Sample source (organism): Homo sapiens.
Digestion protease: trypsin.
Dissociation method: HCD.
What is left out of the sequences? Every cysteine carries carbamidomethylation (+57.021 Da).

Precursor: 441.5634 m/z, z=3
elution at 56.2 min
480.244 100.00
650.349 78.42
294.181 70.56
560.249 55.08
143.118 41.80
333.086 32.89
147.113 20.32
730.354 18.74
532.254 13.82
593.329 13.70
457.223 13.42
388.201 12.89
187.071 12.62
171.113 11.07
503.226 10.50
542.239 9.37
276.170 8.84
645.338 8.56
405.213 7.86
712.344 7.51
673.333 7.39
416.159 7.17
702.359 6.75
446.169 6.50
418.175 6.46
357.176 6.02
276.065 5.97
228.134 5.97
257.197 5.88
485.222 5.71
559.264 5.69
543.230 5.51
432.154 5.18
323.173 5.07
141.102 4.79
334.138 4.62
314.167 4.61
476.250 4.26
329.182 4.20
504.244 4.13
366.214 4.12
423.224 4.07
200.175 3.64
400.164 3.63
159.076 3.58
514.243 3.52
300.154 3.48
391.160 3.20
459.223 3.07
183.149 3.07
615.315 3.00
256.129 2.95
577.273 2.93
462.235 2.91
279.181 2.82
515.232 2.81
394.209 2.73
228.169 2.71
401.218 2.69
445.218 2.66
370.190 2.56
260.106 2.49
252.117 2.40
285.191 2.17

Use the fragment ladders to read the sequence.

With a charge of 3+, the precursor at m/z 441.5634 amounts to 1321.668 Da as a neutral molecule.

The y ladder begins at 19.018 (water plus a proton) and is read from the C-terminus:
y1 147.113: +128.095 = K
y2 294.181: +147.068 = F
y3 423.224: +129.043 = E
y4 480.244: +57.020 = G
y5 593.329: +113.085 = L/I
y6 650.349: +57.020 = G
Intact peptide (MH+) less the final y ion: 672.33 = an unresolved gap

With a proton (1.007) as the starting point, the b ladder from the N-terminus reads:
b2 228.169: +227.162 = a mass that would fit K + V
b3 388.201: +160.032 = C(+57.02)
b4 503.226: +115.025 = perhaps D
b5 560.249: +57.023 = G
b6 673.333: +113.084 = L/I
b7 730.354: +57.021 = G

Reading, N- to C-terminus: <227.162>C<115.025>GLGLGEFK (unresolved stretches are given as masses). I and L are not distinguished.

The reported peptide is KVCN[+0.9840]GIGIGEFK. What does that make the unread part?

227.162 Da is KV, whose residues add up to 227.163.
115.025 Da is N[+0.9840], whose residues add up to 115.027.
The peptide's calculated mass is 1321.670 Da.

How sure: very strong
Peak annotations:
143.118: int(GI-28)
147.113: y1
159.076: int(GE-28)
171.113: int(GI)
187.071: int(GE)
200.175: a2
228.134: int(GIG)
228.169: b2
252.117: b4^2
260.106: int(VC)
276.065: int(CN[+0.9840])
276.170: y2-18
294.181: y2
300.154: int(IGE)
333.086: int(CN[+0.9840]G)
334.138: int(GEF)
357.176: int(GIGE)
370.190: b3-18
388.201: b3
405.213: y3-18
423.224: y3
432.154: int(VCN[+0.9840]G)
446.169: int(CN[+0.9840]GI)
462.235: y4-18
480.244: y4
485.222: b4-18
503.226: b4
532.254: a5
542.239: b5-18
560.249: b5
593.329: y5
645.338: a6
650.349: y6
673.333: b6
702.359: a7
712.344: b7-18
730.354: b7